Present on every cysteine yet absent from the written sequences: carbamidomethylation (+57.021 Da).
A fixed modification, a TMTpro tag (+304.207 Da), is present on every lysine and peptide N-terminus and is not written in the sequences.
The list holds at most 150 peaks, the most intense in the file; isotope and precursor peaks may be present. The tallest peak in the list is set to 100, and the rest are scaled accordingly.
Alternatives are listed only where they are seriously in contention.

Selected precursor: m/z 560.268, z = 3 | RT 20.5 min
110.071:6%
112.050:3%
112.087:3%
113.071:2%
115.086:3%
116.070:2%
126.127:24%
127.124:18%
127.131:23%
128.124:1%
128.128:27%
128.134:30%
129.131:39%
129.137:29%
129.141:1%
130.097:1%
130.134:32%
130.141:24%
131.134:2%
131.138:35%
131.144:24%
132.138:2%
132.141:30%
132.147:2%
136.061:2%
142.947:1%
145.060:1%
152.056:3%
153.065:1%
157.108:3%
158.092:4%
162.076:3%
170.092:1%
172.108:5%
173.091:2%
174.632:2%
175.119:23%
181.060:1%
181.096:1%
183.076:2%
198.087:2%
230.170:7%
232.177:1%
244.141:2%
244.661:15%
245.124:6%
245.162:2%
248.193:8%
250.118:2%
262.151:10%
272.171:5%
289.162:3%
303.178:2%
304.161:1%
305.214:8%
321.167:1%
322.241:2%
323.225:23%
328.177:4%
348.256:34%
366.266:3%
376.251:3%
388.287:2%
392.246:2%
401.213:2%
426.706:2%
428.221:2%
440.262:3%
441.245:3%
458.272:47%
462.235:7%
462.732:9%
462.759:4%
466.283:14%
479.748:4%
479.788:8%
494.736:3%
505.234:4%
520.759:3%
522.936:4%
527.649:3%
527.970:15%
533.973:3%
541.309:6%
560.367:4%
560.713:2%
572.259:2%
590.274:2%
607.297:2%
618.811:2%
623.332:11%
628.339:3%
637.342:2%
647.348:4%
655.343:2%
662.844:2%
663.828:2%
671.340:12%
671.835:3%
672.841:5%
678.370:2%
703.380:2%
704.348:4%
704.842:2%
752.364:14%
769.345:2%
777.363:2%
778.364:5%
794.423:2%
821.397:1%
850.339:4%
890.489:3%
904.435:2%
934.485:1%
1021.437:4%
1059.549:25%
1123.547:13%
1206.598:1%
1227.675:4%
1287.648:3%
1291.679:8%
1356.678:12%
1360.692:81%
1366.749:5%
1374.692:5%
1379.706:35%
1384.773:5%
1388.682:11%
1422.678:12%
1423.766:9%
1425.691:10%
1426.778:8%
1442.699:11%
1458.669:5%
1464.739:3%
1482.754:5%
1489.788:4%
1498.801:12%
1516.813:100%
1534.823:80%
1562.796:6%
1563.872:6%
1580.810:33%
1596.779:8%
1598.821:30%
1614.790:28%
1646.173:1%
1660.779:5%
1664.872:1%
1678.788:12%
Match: SSSGM(ox)GGRT(ph)PVSR
Certainty: 99%
Modifications: oxidation on M5 and phosphorylation on T9 | Calculated monoisotopic mass: 1677.7830 Da | Neutral mass: 1677.782 Da | Order not fixed by the main ion series: S2-G4, M5-G6, G7-R8, P10-V11
Peak labels: 175.119: y1; 262.151: y2; 458.272: y4; 426.706: y7^2; 392.246: b1; 623.332: b4; 520.759: b8^2; 157.108: y1-H2O; 158.092: y1-NH3; 244.141: y2-H2O; 245.124: y2-NH3; 172.108: y3-H2O^2; 440.262: y4-H2O; 441.245: y4-NH3; 541.309: y5-H3PO4; 778.364: y6-NH3; 479.748: y9-H3PO4^2; 1123.547: b9-H3PO4; 1678.788: p; 112.087: R-NH3 immonium; 305.214: cleaved tag; 126.127: reporter ion; 127.124: reporter ion; 127.131: reporter ion; 128.124: reporter ion; 128.128: reporter ion; 128.134: reporter ion; 129.131: reporter ion; 129.137: reporter ion; 129.141: reporter ion; 130.134: reporter ion; 130.141: reporter ion; 131.134: reporter ion; 131.138: reporter ion; 131.144: reporter ion; 132.138: reporter ion; 132.141: reporter ion; 132.147: reporter ion

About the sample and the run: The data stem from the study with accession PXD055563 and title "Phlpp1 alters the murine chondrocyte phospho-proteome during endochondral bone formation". This one is from Mus musculus. The sample: material: chondrocytes; extract: phosphopeptide enriched (Fe-NTA); fraction: 11. Proteolysis was carried out with trypsin. What were the spectra measured on? Orbitrap Fusion Lumos.